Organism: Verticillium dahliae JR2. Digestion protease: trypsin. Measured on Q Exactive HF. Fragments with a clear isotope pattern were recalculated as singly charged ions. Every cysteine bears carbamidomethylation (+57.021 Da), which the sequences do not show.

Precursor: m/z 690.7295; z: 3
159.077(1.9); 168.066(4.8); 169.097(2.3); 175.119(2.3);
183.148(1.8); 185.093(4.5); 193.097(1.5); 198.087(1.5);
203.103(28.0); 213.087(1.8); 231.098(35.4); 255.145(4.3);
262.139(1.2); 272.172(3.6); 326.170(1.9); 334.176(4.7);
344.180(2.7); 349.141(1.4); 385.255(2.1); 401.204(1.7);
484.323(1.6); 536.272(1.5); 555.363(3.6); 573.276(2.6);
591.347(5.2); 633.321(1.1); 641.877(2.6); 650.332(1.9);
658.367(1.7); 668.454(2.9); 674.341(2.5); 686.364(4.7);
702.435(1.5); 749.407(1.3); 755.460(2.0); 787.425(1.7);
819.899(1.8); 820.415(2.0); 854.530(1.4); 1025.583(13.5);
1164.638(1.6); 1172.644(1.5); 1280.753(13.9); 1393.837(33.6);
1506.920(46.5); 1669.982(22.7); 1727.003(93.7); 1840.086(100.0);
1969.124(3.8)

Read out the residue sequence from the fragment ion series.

The precursor is at m/z 690.7295, its charge is 3+, and its neutral mass is 2069.167 Da.

From the C-terminus, the y series, with water plus one proton (19.018) as its origin:
y1 175.119: +156.101 = R
y2 272.172: +97.053 = P
y3 385.255: +113.083 = L/I
y4 484.323: +99.068 = V
y5 555.363: +71.040 = A
y? 1025.583: +470.220 = residues not identified by this step
y? 1280.753: +255.170 = possibly R + V (order not shown)
y? 1393.837: +113.084 = L/I
y? 1506.920: +113.083 = L/I
y? 1669.982: +163.062 = Y
y? 1727.003: +57.021 = G
y? 1840.086: +113.083 = L/I
y? 1969.124: +129.038 = E
Beyond the last y ion, up to the whole peptide (MH+): 101.05 = T

b ladder as read from the N-terminus, with a proton (1.007) as the base:
b2 231.098: +230.091 = possibly E + T, or M + V (order not shown)
b3 344.180: +113.082 = L/I
b4 401.204: +57.024 = G

Reading, N- to C-terminus: TELGYLL[gap 255.170][gap 470.220]AVLPR (unresolved stretches are given as masses). Read L as L or I.

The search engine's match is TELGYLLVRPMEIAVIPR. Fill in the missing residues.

The gap of 255.170 is VR, calculated 255.170.
The gap of 470.220 is PMEI, calculated 470.220.
The whole peptide comes to 2069.171 Da, against 2069.167 measured.

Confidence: 99%
Peak annotations:
m/z 175.119: y1
m/z 272.172: y2
m/z 385.255: y3
m/z 484.323: y4
m/z 555.363: y5
m/z 1025.583: y9
m/z 591.347: y10++
m/z 1280.753: y11
m/z 1393.837: y12
m/z 1506.920: y13
m/z 1669.982: y14
m/z 1727.003: y15
m/z 1840.086: y16
m/z 1969.124: y17
m/z 231.098: b2
m/z 344.180: b3
m/z 401.204: b4
m/z 255.145: y2-NH3
m/z 213.087: b2-H2O
m/z 326.170: b3-H2O
m/z 749.407: b13-H2O++
m/z 203.103: a2
m/z 334.176: int. LGY